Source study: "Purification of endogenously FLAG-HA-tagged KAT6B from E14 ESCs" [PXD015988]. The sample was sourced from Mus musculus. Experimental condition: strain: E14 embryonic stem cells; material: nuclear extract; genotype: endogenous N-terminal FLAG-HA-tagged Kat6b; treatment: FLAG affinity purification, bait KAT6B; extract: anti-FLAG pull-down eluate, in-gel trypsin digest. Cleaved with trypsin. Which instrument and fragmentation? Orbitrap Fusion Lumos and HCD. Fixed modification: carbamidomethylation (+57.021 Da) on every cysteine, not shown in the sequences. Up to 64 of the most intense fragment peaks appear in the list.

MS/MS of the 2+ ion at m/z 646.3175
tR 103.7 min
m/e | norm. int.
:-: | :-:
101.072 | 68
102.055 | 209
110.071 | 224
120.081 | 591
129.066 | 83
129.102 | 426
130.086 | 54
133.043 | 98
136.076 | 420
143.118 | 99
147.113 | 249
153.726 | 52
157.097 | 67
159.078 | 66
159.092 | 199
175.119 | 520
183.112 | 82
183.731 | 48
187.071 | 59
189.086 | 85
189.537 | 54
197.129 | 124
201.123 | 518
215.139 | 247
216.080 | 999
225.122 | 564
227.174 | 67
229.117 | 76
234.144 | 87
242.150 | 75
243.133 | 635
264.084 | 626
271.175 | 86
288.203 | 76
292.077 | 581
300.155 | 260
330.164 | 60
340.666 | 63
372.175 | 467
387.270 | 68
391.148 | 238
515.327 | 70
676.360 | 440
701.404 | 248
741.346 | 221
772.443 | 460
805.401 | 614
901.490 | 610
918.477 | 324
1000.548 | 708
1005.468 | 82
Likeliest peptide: CMVEAWNLLR, near certain, 99%
Monoisotopic mass: 1290.6213 Da; Precursor error: -0.7 ppm; Cleavages seen: 7 of 9; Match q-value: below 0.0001
Annotated peaks:
  102.055 immonium E
  133.043 a1
  159.092 immonium W
  175.119 y1
  264.084 a2
  271.175 y2-17
  288.203 y2
  292.077 b2
  300.155 internal-VEA
  391.148 b3
  515.327 y4
  701.404 y5
  772.443 y6
  901.490 y7
  1000.548 y8